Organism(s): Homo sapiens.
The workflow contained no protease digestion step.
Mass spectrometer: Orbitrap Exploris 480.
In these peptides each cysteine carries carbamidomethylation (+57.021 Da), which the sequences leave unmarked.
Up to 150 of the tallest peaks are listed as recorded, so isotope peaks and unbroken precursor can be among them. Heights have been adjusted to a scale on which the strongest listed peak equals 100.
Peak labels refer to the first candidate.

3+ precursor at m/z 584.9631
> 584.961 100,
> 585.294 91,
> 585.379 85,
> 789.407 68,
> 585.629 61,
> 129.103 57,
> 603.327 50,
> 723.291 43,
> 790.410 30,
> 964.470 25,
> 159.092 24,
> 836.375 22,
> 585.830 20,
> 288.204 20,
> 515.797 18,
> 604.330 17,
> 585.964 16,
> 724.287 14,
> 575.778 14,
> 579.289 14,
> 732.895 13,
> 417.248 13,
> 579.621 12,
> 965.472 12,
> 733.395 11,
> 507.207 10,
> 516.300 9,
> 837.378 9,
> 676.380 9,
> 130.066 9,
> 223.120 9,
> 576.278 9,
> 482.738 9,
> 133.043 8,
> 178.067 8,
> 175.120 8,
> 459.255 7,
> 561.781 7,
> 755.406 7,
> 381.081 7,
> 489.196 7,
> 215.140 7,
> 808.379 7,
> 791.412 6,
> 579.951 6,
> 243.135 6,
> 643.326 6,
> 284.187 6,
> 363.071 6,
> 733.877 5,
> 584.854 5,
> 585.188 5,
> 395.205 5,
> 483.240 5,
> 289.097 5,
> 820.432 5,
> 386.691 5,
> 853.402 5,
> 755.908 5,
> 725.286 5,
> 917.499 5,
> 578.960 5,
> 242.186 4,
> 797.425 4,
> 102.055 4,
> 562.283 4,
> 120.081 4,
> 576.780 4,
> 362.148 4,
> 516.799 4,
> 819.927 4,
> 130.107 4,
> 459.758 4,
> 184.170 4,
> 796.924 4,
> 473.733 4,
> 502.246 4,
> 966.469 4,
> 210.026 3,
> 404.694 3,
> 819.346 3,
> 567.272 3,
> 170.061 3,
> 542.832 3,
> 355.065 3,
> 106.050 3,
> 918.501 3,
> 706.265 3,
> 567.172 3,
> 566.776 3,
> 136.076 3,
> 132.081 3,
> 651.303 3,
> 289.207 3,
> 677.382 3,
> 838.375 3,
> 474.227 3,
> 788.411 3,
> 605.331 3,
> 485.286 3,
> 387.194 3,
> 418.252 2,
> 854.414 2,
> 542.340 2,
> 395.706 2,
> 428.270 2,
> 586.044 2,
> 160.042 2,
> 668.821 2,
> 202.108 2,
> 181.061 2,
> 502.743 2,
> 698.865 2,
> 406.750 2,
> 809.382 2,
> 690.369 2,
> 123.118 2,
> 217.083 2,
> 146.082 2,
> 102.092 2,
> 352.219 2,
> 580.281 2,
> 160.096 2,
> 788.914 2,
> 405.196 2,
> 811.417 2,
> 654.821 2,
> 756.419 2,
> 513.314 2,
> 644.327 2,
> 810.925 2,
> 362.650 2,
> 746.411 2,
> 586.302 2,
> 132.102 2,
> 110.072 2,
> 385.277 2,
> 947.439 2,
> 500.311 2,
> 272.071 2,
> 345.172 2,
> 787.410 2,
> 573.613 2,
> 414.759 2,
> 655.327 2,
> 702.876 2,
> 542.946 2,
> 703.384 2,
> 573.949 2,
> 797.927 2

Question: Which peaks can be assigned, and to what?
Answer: {"175.120": "y(1)+ +R", "288.204": "y(2)+ +L", "417.248": "y(3)+ +E", "603.327": "y(4)+ +W", "789.407": "y(5)+ +W", "395.205": "y(5)++", "917.499": "y(6)+ +K", "459.255": "y(6)++", "515.797": "y(7)++ +L", "732.895": "y(10)++ +YRD", "796.924": "y(11)++ +Q", "289.097": "b(2)+ +CQ", "723.291": "b(5)+ +YRD", "362.148": "b(5)++", "836.375": "b(6)+ +L", "964.470": "b(7)+ +K", "482.738": "b(7)++", "575.778": "b(8)++ +W", "668.821": "b(9)++ +W", "386.691": "y(5)-NH3++", "788.411": "y(11)-NH3++", "272.071": "b(2)-NH3+", "706.265": "b(5)-NH3+", "819.346": "b(6)-NH3+", "947.439": "b(7)-NH3+", "473.733": "b(7)-H2O++", "474.227": "b(7)-NH3++", "566.776": "b(8)-H2O++", "133.043": "a(1)+", "808.379": "a(6)+", "578.960": "parent-H2O+++", "579.289": "parent-NH3+++", "584.961": "parent+++", "215.140": "int EL-CO", "242.186": "int LK", "243.135": "int EL", "428.270": "int LKW", "513.314": "int RDLK", "102.055": "imm(E)", "136.076": "imm(Y)", "159.092": "imm(W)", "160.096": "imm(W) isotope", "289.207": "y(2)+ isotope", "362.650": "b(5)++ isotope", "387.194": "y(5)-NH3++ isotope", "395.706": "y(5)++ isotope", "418.252": "y(3)+ isotope", "459.758": "y(6)++ isotope", "483.240": "b(7)++ isotope", "516.300": "y(7)++ isotope", "516.799": "y(7)++ 2nd isotope", "576.278": "b(8)++ isotope", "576.780": "b(8)++ 2nd isotope", "579.621": "parent-NH3+++ isotope", "579.951": "parent-NH3+++ 2nd isotope", "580.281": "parent-NH3+++ 3rd isotope", "585.294": "parent+++ isotope", "585.629": "parent+++ 2nd isotope", "585.964": "parent+++ 3rd isotope", "604.330": "y(4)+ isotope", "605.331": "y(4)+ 2nd isotope", "733.395": "y(10)++ isotope", "788.914": "y(11)-NH3++ isotope", "790.410": "y(5)+ isotope", "791.412": "y(5)+ 2nd isotope", "797.425": "y(11)++ isotope", "797.927": "y(11)++ 2nd isotope", "809.382": "a(6)+ isotope", "837.378": "b(6)+ isotope", "838.375": "b(6)+ 2nd isotope", "918.501": "y(6)+ isotope", "965.472": "b(7)+ isotope", "966.469": "b(7)+ 2nd isotope"}

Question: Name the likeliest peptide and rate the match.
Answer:
#1 CQYRDLKWWELR [99%]

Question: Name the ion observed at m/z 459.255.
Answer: mz=459.255; ion=y(6)++; description=the last 6 residues (KWWELR), charge 2+

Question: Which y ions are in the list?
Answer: y1, y2, y3, y4, y5, y6, y7, y10 and y11.

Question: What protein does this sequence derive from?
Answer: Pro-epidermal growth factor (EGF, P01133), residues 1012 to 1023.

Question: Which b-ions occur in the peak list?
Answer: b2, b5, b6, b7, b8 and b9.